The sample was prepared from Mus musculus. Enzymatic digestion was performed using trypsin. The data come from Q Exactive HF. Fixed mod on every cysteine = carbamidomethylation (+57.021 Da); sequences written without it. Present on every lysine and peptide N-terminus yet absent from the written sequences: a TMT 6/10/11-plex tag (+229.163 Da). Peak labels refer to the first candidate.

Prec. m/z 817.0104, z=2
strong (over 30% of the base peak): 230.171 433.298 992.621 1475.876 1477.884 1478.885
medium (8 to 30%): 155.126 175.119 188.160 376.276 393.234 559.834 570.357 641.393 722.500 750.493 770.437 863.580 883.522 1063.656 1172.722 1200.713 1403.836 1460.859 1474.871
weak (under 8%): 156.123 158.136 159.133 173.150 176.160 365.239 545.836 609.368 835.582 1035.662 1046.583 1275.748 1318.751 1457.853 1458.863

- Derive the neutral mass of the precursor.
  Subtract 1.00728 from the m/z and multiply the result by 2: 1632.006 Da.

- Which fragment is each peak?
  y_1: 376.276
y_2: 433.298
y_3: 570.357
y_4: 641.393
y_5: 770.437
y_6: 883.522
b_1: 393.234
b_2: 750.493
b_3: 863.580
b_4: 992.621
b_5: 1063.656
b_6: 1200.713
a_1: 365.239
a_2: 722.500
a_3: 835.582
a_5: 1035.662
a_6: 1172.722
cleaved tag: 230.171

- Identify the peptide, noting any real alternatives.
  YKIEAHGK (confidence 99%)

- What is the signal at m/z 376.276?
  That peak, m/z 376.276, is y_1: the last residue (K), charge 1+.